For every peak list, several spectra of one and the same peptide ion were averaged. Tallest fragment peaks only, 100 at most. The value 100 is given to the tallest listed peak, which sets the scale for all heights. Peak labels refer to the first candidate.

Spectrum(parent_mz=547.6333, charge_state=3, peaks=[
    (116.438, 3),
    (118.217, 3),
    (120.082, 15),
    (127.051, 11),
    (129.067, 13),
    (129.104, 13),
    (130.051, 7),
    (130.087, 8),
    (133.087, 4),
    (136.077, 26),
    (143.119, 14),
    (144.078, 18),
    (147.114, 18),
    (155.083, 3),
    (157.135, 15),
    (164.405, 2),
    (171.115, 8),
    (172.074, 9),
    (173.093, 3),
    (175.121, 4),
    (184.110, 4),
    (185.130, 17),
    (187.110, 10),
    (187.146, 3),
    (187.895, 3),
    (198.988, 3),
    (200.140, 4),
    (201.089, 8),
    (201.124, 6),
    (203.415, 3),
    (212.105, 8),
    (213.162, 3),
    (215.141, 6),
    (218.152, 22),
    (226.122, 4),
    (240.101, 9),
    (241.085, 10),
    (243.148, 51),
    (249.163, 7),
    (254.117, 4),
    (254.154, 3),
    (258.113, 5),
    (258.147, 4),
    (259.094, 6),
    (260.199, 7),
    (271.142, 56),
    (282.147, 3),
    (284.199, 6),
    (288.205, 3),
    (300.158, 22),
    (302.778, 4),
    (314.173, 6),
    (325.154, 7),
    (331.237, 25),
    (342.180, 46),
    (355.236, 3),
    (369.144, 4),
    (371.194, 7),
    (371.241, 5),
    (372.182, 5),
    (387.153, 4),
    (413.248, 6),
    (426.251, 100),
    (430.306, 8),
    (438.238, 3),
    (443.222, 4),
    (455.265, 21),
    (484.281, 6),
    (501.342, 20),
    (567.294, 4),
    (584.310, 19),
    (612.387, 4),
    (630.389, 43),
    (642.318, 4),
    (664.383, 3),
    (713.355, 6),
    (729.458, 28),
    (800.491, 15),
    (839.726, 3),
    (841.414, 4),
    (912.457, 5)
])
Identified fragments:
y1-18 129.104
y1-17 130.087
internal VA-28 143.119
a1 144.078
y1 147.114
internal AL-28 157.135
internal VA 171.115
b1 172.074
internal EA-28 173.093
internal AL 185.130
y2-18 200.140
internal EA 201.089
y2-17 201.124
internal VL 213.162
y2 218.152
internal EQ-18 240.101
internal EE-18 241.085
a2 243.148
b2-17 254.117
internal EQ 258.113
internal EE 259.094
b2 271.142
internal AVE-18 282.147
internal VAL 284.199
internal AVE 300.158
internal ALE 314.173
b3-17 325.154
y3 331.237
b3 342.180
internal AVLA 355.236
internal EEQ-18 369.144
internal AVEA 371.194
internal LEE 372.182
internal EEQ 387.153
internal VALE 413.248
y4 430.306
b4-17 438.238
internal ALEE 443.222
b4 455.265
y5 501.342
b5 584.310
y6 630.389
b6 713.355
y7 729.458
y8 800.491
b7 841.414
b8 912.457
Proposed peptide: (+57.02)-NVALEEQAVEAVLAK
Confidence: secure
PTMs: carbamidomethylation on the N-terminus | Elemental formula: C71H121N19O25 | Calculated mass: 1639.8781 Da | Source protein: Trigger factor (tig, P0A850) | Protein positions: 400-414 | Residues whose order the peaks leave open: none

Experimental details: The sample under study is from Escherichia coli. Fragmented using HCD.